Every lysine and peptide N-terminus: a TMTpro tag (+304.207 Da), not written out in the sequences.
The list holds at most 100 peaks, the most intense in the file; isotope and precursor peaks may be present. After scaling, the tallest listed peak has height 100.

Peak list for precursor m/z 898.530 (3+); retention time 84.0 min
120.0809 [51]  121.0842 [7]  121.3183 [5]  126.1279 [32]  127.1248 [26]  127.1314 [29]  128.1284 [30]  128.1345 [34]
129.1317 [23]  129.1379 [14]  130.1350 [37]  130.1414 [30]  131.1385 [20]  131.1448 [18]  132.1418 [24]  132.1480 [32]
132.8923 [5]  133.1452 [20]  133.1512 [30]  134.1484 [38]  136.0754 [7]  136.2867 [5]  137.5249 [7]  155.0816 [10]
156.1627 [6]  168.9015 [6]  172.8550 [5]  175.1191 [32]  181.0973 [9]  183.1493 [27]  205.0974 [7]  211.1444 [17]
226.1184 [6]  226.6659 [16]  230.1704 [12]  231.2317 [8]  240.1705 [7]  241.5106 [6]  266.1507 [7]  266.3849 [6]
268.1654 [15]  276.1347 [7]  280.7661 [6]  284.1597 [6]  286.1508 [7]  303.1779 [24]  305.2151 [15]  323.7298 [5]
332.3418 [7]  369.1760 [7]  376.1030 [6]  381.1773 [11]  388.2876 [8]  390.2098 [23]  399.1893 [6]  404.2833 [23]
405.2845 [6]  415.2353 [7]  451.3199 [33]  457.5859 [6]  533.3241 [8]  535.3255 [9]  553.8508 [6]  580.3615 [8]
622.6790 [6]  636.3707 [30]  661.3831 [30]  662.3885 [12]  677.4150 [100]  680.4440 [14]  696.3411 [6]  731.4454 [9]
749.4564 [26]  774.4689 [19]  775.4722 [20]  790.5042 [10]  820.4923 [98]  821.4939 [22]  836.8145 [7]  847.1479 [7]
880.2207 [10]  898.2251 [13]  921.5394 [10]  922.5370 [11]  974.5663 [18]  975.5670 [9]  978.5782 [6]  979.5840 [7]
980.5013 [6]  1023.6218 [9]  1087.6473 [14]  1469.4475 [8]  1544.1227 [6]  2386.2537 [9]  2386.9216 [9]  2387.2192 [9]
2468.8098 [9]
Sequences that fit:
* VMTIAPGLFGTPLLTSLPEK (almost certain, 99%)
Modifications: only the fixed ones | Elemental formula: C113[13C]14H211N23[15N]4O33S | Calculated monoisotopic mass: 2692.5734 Da | Matched intensity: 66% | Backbone bonds with an ion: 12 of 19 | Protein: 3-hydroxyacyl-CoA dehydrogenase type-2 (HSD17B10, Q99714) | Location: 193-212 | Protein's organism: Homo sapiens | Observed mass: 2692.568 Da | Stretches of unproven order: P6-G7, F9-L14, T15-S16
Identified fragments: 120.0809 [imm F], 121.0842 [imm F iso1], 126.1279 [tag reporter], 127.1248 [tag reporter], 127.1314 [tag reporter], 128.1284 [tag reporter], 128.1345 [tag reporter], 129.1317 [tag reporter], 129.1379 [tag reporter], 130.1350 [tag reporter], 130.1414 [tag reporter], 131.1385 [tag reporter], 131.1448 [tag reporter], 132.1418 [tag reporter], 132.1480 [tag reporter], 133.1452 [tag reporter], 133.1512 [tag reporter], 134.1484 [tag reporter], 155.0816 [internal PG], 183.1493 [internal PL-CO], 205.0974 [internal FG], 211.1444 [internal PL], 226.1184 [internal APG], 268.1654 [internal PGL], 305.2151 [tag ion], 404.2833 [b1], 405.2845 [b1 iso1], 415.2353 [internal PGLF], 451.3199 [y1], 535.3255 [b2], 580.3615 [y2], 636.3707 [b3], 677.4150 [y3], 731.4454 [b4-H2O], 749.4564 [b4], 790.5042 [y4], 820.4923 [b5], 821.4939 [b5 iso1], 974.5663 [b7], 975.5670 [b7 iso1], 978.5782 [y6], 979.5840 [y6 iso1], 1087.6473 [b8]

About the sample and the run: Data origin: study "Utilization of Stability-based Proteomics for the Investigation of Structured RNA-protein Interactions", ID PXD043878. Species sampled: Homo sapiens. Sample details: strain: LNCaP; material: nuclear lysate. Proteins were proteolysed with trypsin. Data were collected with HCD fragmentation on Orbitrap Exploris 480.